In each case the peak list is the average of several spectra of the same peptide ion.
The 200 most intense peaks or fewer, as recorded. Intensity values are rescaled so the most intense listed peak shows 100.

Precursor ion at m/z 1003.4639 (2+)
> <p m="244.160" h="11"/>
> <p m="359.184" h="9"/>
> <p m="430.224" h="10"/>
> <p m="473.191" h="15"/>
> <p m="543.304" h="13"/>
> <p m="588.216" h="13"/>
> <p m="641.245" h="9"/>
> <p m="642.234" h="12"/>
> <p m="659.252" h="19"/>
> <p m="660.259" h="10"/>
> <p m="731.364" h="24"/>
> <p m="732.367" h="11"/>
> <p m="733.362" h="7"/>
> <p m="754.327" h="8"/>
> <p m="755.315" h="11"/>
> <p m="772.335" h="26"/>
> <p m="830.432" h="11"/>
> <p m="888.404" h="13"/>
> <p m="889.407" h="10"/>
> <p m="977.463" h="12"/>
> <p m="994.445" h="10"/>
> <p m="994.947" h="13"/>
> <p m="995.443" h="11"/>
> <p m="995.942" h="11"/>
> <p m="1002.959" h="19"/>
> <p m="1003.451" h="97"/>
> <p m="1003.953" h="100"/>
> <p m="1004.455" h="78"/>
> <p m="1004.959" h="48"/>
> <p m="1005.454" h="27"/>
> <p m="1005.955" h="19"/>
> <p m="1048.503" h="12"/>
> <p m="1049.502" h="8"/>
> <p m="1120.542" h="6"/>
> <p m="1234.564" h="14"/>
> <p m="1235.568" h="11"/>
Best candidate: TENQDAIDAAM(ox)VGMLADPK
Match confidence: 0.99
Alternatives: none
Modifications: oxidation on M11; Formula: C82H136N22O32S2; Calculated mass: 2004.9132 Da; Explained intensity: 88%; Backbone bonds with an ion: 13 of 18; Order not shown by the fragments: T1-E2, N3-Q4, D8-A9, G13-M14, P18-K19
What each peak is:
precursor^2 isotope	1003.953
precursor^2	1003.451
precursor^2 2nd isotope	1004.455
precursor^2 3rd isotope	1004.959
b7	772.335
y7	731.364
b6	659.252
b4	473.191
y12	1234.564
precursor-H2O^2 isotope	994.947
b5	588.216
y5	543.304
y17^2	888.404
y10	1048.503
y9	977.463
y2	244.160
y7 isotope	732.367
y12 isotope	1235.568
precursor-H2O^2 2nd isotope	995.443
precursor-H2O^2 3rd isotope	995.942
b7-NH3	755.315
y8	830.432
y4	430.224
precursor-H2O^2	994.445
b6 isotope	660.259
y3	359.184
b6-H2O	641.245
y10 isotope	1049.502
b7-H2O	754.327
y7 2nd isotope	733.362

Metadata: Source species: Zea mays. Fragmentation by CID.